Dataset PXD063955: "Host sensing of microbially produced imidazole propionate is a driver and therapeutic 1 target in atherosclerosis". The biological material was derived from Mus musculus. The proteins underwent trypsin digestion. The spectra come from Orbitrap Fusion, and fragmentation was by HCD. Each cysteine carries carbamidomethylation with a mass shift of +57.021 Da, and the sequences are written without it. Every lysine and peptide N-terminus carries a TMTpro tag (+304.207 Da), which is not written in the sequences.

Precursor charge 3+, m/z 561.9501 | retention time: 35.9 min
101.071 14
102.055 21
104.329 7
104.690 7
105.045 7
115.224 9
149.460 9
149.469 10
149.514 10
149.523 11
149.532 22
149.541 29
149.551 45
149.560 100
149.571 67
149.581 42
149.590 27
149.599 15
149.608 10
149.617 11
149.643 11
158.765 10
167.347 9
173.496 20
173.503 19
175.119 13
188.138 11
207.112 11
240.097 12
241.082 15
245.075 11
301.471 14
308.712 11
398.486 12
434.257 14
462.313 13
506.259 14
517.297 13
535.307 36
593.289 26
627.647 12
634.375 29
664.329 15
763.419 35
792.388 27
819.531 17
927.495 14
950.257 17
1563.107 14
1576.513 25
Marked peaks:
mz,ion
175.119,y1 +R
506.259,y4 +TTE
593.289,y5 +S
664.329,y6 +A
792.388,y7 +Q
434.257,b1 +E
535.307,b2 +T
634.375,b3 +V
763.419,b4 +E
517.297,b2-H2O
101.071,imm Q
102.055,imm E
Call: ETVEEQASTTER
Certainty: 0.99
Mods: only the fixed ones
Precursor mass error: +0.1 ppm
Intensity explained: 26%
Cleavages seen: 9 of 11
Protein match: Cullin-4B (Cul4b, A2A432)
Protein positions: 887-898
Taxon: Mus musculus
Observed mass: 1682.828 Da
Order taken from the database: T9-E11